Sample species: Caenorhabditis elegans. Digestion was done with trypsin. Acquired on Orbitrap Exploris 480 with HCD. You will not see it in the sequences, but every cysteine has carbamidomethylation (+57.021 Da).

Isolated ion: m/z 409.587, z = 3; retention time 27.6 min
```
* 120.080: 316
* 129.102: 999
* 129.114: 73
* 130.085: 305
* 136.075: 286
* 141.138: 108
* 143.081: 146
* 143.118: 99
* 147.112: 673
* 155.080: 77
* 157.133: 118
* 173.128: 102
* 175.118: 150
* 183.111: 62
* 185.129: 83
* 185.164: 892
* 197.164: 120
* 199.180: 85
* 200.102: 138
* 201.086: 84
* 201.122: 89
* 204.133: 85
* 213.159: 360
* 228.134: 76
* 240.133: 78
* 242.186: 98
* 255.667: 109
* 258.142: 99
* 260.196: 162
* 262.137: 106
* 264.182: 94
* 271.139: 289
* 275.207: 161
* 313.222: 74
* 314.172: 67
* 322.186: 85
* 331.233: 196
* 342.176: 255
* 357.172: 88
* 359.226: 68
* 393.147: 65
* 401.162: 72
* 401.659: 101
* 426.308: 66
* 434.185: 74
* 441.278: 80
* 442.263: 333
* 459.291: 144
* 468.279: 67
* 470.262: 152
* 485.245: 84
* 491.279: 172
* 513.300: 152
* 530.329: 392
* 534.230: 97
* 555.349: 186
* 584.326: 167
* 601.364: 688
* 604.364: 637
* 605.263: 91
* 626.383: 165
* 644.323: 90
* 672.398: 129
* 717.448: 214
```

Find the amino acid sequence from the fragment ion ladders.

The precursor at m/z 409.587 with charge 3+ has a neutral mass of 1225.739 Da.

y series, C-terminal residue first, counted from water plus a proton (19.018):
y1 147.112: +128.094 = K
y2 260.196: +113.084 = L/I
y3 331.233: +71.037 = A
y4 459.291: +128.058 = Q
y5 530.329: +71.038 = A
y6 601.364: +71.035 = A
y7 672.398: +71.034 = A
The last y ion falls 554.35 short of MH+, which corresponds to residues not identified by this step

The b-ion series, read from the N-terminus, with a start of 1.007 (one proton):
b2 242.186: +241.179 = perhaps K + L/I (order unknown)
b3 313.222: +71.036 = A
b4 442.263: +129.041 = E
b5 555.349: +113.086 = L/I
b6 626.383: +71.034 = A

These singly charged ions give only part of the sequence: [241.179]AELAAAQALK. Each L may be isoleucine.

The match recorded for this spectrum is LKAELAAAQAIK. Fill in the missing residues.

The gap of 241.179 is LK, calculated 241.179.
The peptide's calculated mass is 1225.739 Da.

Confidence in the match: 99%
What each peak is:
- y(1)-H2O, 129.10
- y(1)-NH3, 130.09
- y(1), 147.11
- b(2), 242.19
- y(2), 260.20
- int. AAQ, 271.14
- b(3), 313.22
- int. AEL, 314.17
- y(3), 331.23
- int. AAAQ, 342.18
- y(4)-H2O, 441.28
- b(4), 442.26
- y(4), 459.29
- y(5)-NH3, 513.30
- y(5), 530.33
- b(5), 555.35
- y(6), 601.36
- b(6), 626.38
- y(7), 672.40